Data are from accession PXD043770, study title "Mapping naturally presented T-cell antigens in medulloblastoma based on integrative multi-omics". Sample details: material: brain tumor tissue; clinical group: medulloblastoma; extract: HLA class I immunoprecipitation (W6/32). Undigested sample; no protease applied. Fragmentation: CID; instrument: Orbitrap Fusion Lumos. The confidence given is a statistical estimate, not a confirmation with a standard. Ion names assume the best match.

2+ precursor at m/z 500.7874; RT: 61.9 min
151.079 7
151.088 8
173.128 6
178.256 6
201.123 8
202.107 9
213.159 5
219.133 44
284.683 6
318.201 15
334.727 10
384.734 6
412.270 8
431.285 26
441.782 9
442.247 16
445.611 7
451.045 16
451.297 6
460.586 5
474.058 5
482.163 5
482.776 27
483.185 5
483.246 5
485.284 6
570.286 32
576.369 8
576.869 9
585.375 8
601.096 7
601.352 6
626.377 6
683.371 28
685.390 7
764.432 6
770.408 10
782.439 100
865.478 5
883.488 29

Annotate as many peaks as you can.
219.133 y2+ +TV
318.201 y3+ +V
431.285 y4+ +I
213.159 b2+ +VL
570.286 b6+
683.371 b7+ +I
782.439 b8+ +V
883.488 b9+ +T
201.123 y2-H2O+
770.408 y8-H2O+
764.432 b8-H2O+
865.478 b9-H2O+

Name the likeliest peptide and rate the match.
#1 VLDGGQIVTV, 95%

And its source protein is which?
Excitatory amino acid transporter 2 (SLC1A2, P43004), residues 419 to 428.

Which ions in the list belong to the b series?
b2, b6, b7, b8 and b9.

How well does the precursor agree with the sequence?
The error is +0.2 ppm relative to the theoretical m/z of 500.7873.